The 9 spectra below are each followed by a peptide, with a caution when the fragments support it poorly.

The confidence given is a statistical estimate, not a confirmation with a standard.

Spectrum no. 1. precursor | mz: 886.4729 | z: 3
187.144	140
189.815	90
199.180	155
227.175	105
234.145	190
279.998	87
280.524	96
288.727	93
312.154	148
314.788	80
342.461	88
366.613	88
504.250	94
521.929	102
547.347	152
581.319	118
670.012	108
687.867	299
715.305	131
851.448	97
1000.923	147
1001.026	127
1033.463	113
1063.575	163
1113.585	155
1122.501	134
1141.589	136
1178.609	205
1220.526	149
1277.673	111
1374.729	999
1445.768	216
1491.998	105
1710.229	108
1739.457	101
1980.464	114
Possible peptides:
- LLESLLDSQNVAPVDNAW[+31.9898]ISLISK: very low, 35%
Fragment matches: 234.145 -> y2+; 547.347 -> y5+; 1063.575 -> y9+; 1178.609 -> y10+; 1277.673 -> y11+; 1374.729 -> y12+; 687.867 -> y12++; 1445.768 -> y13+; 227.175 -> b2+; 1113.585 -> b10+; 199.180 -> a2+; 312.154 -> internal-PVD; 715.305 -> internal-PVDNAW[+31.9898]

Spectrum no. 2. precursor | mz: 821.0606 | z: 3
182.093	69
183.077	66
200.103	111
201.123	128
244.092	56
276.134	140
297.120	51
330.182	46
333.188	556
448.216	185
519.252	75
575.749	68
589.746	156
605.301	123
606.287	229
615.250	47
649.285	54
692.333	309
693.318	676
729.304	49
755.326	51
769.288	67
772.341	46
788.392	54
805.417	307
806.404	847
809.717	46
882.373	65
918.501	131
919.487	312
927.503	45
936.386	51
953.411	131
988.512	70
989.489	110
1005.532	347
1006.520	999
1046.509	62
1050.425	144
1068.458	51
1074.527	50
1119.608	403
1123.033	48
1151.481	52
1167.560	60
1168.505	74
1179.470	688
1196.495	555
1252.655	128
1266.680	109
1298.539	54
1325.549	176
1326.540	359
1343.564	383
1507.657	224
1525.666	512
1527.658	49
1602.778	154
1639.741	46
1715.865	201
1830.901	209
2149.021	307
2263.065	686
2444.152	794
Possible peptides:
- QANGNFDIANEFISILSSANGTR, carrying a sodium ion in place of a proton (+21.982 Da) at an undetermined site: high, 90%
Fragment matches: 333.188 -> y3+; 605.301 -> y6+; 692.333 -> y7+; 805.417 -> y8+; 918.501 -> y9+; 1005.532 -> y10+; 1074.527 -> y20++; 200.103 -> b2+; 769.288 -> b7+; 882.373 -> b8+; 953.411 -> b9+; 1196.495 -> b11+; 1343.564 -> b12+; 788.392 -> y8-NH3+; 988.512 -> y10-NH3+; 1123.033 -> y21-NH3++; 182.093 -> b2-H2O+; 183.077 -> b2-NH3+; 297.120 -> b3-NH3+; 615.250 -> b6-NH3+; 936.386 -> b9-NH3+; 1050.425 -> b10-NH3+; 1179.470 -> b11-NH3+; 1325.549 -> b12-H2O+; 1326.540 -> b12-NH3+; 1525.666 -> b14-H2O+; 1639.741 -> b15-NH3+; 1168.505 -> a11+; 201.123 -> internal-IS; 244.092 -> internal-NE

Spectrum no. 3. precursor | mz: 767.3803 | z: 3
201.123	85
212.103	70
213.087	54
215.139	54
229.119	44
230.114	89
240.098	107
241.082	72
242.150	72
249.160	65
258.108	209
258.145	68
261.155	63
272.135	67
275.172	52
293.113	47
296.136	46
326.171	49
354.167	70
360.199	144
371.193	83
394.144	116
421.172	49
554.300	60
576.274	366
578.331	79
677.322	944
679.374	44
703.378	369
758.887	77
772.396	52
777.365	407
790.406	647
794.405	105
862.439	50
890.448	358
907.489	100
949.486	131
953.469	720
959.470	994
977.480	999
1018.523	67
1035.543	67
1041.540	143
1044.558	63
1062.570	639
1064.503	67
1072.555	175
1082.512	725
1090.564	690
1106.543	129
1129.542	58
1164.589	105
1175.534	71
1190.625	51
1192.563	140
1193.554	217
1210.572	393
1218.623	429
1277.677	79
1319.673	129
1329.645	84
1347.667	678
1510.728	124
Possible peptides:
- TGHIRD[-18.0106]DISIQEYLTSEANR: low, 40%
- TGHIRDD[-18.0106]ISIQEYLTSEANR: low, 40%
Fragment matches for the first candidate: 360.199 -> y3+; 576.274 -> y5+; 677.322 -> y6+; 790.406 -> y7+; 953.469 -> y8+; 1082.512 -> y9+; 1210.572 -> y10+; 296.136 -> b3+; 777.365 -> b7+; 890.448 -> b8+; 977.480 -> b9+; 1090.564 -> b10+; 1218.623 -> b11+; 1347.667 -> b12+; 1510.728 -> b13+; 272.135 -> y2-NH3+; 772.396 -> y7-H2O+; 1064.503 -> y9-H2O+; 1192.563 -> y10-H2O+; 1193.554 -> y10-NH3+; 959.470 -> b9-H2O+; 1072.555 -> b10-H2O+; 1329.645 -> b12-H2O+; 949.486 -> a9+; 1062.570 -> a10+; 1190.625 -> a11+; 1319.673 -> a12+; 201.123 -> internal-IS; 215.139 -> internal-LT; 229.119 -> internal-DI; 230.114 -> internal-QE-CO; 240.098 -> internal-QE-H2O; 242.150 -> internal-IQ; 258.108 -> internal-QE; 293.113 -> internal-EY; 371.193 -> internal-IQE; 421.172 -> internal-QEY

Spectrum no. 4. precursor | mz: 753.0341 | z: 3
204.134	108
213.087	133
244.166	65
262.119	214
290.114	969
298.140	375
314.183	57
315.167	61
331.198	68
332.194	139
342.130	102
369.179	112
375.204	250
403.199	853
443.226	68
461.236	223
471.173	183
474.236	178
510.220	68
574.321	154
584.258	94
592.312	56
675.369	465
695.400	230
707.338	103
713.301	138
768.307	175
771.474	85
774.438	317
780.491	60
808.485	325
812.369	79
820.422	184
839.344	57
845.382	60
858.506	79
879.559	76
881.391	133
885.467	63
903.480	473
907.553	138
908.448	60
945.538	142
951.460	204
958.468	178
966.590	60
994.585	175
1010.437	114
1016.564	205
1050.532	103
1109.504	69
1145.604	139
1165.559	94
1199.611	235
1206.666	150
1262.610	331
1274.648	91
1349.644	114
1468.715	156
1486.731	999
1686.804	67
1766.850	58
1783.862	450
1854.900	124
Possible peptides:
- [+27.9949]-NFLAPAEPDEEIEVTIEQGK: high, 90%
Modified residues: formylation on the N-terminus; Molecular formula: C99H153N23O37; Theoretical neutral mass: 2256.0798 Da
Fragment matches: 204.134 -> y2+; 332.194 -> y3+; 461.236 -> y4+; 574.321 -> y5+; 675.369 -> y6+; 774.438 -> y7+; 903.480 -> y8+; 1016.564 -> y9+; 1145.604 -> y10+; 1274.648 -> y11+; 1486.731 -> y13+; 1686.804 -> y15+; 1783.862 -> y16+; 1854.900 -> y17+; 290.114 -> b2+; 403.199 -> b3+; 474.236 -> b4+; 314.183 -> y3-H2O+; 315.167 -> y3-NH3+; 443.226 -> y4-H2O+; 885.467 -> y8-H2O+; 1468.715 -> y13-H2O+; 1766.850 -> y16-NH3+; 262.119 -> a2+; 375.204 -> a3+; 213.087 -> internal-PD; 298.140 -> internal-PAE; 342.130 -> internal-EPD; 369.179 -> internal-APAE; 471.173 -> internal-EPDE; 510.220 -> internal-PAEPD; 584.258 -> internal-PDEEI; 713.301 -> internal-PDEEIE

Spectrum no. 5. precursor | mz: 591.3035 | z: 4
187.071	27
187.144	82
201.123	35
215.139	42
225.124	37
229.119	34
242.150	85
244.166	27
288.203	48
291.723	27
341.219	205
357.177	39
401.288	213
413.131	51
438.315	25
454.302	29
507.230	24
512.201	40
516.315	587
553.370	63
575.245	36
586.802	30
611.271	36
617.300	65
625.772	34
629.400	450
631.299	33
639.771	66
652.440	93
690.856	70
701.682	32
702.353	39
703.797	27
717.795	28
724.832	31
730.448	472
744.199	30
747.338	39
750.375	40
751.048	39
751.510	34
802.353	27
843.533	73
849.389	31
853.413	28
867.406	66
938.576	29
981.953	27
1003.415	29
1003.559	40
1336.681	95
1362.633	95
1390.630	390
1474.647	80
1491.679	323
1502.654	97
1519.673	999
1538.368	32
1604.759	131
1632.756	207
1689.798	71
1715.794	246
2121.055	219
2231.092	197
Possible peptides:
- IQDINANNVGALEELTLDILR plus a calcium ion in place of two protons (+37.947 Da), site not determined: high, 90%
Fragment matches: 288.203 -> y2+; 401.288 -> y3+; 516.315 -> y4+; 629.400 -> y5+; 730.448 -> y6+; 843.533 -> y7+; 690.856 -> y12++; 2121.055 -> y19+; 242.150 -> b2+; 357.177 -> b3+; 1390.630 -> b13+; 1519.673 -> b14+; 1632.756 -> b15+; 2231.092 -> y20-H2O+; 225.124 -> b2-NH3+; 1502.654 -> b14-NH3+; 1715.794 -> b16-H2O+; 1362.633 -> a13+; 1491.679 -> a14+; 1604.759 -> a15+; 586.802 -> precursor-H2O++++; 187.144 -> internal-LT-CO; 201.123 -> internal-DI-CO; 215.139 -> internal-LT; 229.119 -> internal-DI; 341.219 -> internal-VGAL

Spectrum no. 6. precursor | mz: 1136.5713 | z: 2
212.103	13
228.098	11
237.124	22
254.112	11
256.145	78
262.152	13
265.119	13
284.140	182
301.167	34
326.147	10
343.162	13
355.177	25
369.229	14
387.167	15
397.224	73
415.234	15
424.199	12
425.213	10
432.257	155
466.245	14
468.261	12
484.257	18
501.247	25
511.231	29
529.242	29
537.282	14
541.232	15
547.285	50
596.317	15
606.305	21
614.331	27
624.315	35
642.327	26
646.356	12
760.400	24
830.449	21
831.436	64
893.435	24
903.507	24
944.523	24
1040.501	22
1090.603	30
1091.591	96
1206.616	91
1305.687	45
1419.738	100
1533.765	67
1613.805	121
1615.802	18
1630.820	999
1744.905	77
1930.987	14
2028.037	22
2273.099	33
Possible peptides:
- SSAPWLPNNVDFIANVN[+0.9840]GISR: very high, 99%
Modified residues: deamidation on N17; Molecular formula: C101H154N28O32; Theoretical neutral mass: 2271.1284 Da
Fragment matches: 262.152 -> y2+; 432.257 -> y4+; 547.285 -> y5+; 646.356 -> y6+; 760.400 -> y7+; 831.436 -> y8+; 944.523 -> y9+; 1091.591 -> y10+; 1206.616 -> y11+; 1305.687 -> y12+; 1419.738 -> y13+; 1533.765 -> y14+; 1630.820 -> y15+; 343.162 -> b4+; 529.242 -> b5+; 642.327 -> b6+; 415.234 -> y4-NH3+; 1613.805 -> y15-NH3+; 228.098 -> b3-H2O+; 511.231 -> b5-H2O+; 624.315 -> b6-H2O+; 501.247 -> a5+; 614.331 -> a6+; 212.103 -> internal-PN; 256.145 -> internal-PW-CO; 284.140 -> internal-PW; 326.147 -> internal-PNN; 355.177 -> internal-APW; 397.224 -> internal-PWL; 425.213 -> internal-PNNV; 468.261 -> internal-APWL

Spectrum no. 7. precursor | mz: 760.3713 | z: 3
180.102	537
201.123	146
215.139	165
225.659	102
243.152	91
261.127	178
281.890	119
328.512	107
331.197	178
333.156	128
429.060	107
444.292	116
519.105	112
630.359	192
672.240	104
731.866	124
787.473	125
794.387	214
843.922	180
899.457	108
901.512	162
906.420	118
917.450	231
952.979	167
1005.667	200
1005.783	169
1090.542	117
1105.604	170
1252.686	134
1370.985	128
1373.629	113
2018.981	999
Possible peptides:
- LM[+15.9949]NAFVTIQNDVNAFIDSTK, carrying a sodium ion in place of a proton (+21.982 Da) at an undetermined site: low, 40%
Fragment matches: 1373.629 -> y12+; 794.387 -> y14++; 843.922 -> y15++; 952.979 -> y17++; 2018.981 -> y18+; 261.127 -> b2+; 333.156 -> internal-NAF

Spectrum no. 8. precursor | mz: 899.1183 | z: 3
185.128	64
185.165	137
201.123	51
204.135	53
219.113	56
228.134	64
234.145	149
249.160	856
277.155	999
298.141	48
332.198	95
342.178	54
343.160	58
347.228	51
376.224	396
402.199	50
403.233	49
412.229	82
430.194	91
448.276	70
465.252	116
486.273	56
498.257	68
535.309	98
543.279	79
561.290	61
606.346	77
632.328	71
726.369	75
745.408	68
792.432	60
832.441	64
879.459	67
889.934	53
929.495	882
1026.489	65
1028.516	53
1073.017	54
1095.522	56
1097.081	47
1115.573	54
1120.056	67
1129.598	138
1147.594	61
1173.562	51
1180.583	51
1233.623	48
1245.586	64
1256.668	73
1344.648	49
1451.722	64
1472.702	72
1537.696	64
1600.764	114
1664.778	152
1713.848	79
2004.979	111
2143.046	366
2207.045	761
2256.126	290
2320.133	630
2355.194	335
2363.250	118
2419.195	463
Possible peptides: not identified

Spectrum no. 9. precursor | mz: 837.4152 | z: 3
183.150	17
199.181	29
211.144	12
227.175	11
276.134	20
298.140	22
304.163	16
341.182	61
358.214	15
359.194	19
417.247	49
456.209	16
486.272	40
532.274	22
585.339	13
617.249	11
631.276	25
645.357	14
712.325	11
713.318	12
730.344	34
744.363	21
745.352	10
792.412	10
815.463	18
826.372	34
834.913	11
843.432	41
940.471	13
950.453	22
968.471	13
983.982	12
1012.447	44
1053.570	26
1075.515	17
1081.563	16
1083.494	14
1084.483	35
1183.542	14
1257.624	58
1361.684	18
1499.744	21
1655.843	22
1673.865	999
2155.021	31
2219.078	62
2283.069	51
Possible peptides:
- IGMAEEIVPLFQVAWND[-18.0106]AANPDK: very low, 35%
Fragment matches: 359.194 -> y3+; 712.325 -> y7+; 826.372 -> y8+; 1012.447 -> y9+; 1083.494 -> y10+; 631.276 -> b6+; 744.363 -> b7+; 843.432 -> b8+; 1053.570 -> b10+; 341.182 -> y3-H2O+; 456.209 -> y4-NH3+

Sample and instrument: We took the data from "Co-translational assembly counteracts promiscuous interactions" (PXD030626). Sample organism: Saccharomyces cerevisiae. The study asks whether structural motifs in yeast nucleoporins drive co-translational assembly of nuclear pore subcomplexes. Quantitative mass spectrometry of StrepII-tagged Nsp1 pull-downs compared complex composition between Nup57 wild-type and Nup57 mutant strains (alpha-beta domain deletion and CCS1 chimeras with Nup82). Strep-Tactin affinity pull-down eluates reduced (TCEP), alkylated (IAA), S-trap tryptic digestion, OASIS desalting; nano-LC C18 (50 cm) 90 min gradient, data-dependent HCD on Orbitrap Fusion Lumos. Cleavage enzyme: trypsin. Spectra from Orbitrap Fusion Lumos. Fragments with a clear isotope pattern were recalculated as singly charged ions.